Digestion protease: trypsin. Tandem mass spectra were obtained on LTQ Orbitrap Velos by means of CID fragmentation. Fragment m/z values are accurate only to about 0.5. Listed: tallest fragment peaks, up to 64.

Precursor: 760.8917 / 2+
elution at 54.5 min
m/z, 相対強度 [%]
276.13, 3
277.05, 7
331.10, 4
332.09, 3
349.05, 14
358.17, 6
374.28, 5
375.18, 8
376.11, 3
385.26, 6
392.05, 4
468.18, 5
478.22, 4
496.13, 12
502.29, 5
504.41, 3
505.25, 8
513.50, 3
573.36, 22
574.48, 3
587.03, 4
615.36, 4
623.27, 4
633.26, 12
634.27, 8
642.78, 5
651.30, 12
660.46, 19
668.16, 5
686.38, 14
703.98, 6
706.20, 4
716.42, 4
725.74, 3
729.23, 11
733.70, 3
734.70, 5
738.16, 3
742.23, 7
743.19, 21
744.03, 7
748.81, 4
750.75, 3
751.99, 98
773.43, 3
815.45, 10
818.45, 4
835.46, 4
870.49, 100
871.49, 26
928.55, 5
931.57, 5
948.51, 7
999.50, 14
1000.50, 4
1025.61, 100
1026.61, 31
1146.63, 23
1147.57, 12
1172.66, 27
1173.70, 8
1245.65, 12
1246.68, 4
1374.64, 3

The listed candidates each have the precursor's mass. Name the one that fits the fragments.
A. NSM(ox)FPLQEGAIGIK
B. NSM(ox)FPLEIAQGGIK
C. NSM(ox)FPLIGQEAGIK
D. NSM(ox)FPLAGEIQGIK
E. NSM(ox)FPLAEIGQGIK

Option B. Matching b and y ions: 12 for A, 19 for B, 12 for C, 13 for D and 15 for E.

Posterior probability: 99%
Peak annotations: y10 (1025.61), parent-H2O++ (751.99), y10 isotope (1026.61), y11 (1172.66), y6 (573.36), y12++ (660.46), y7 (686.38), b3 (349.05), b4 (496.13), b10 (1147.57), y12-H2O++ (651.30), y8 (815.45), y11 isotope (1173.70), b8 (948.51), y13++ (703.98), y5 (502.29), y4 (374.28), a4 (468.18), y9 (928.55), b4-H2O (478.22), b7 (835.46), b7-NH3 (818.45), y11++ (587.03), b6 (706.20), b3-H2O (331.10), y6 isotope (574.48), b13 (1374.64)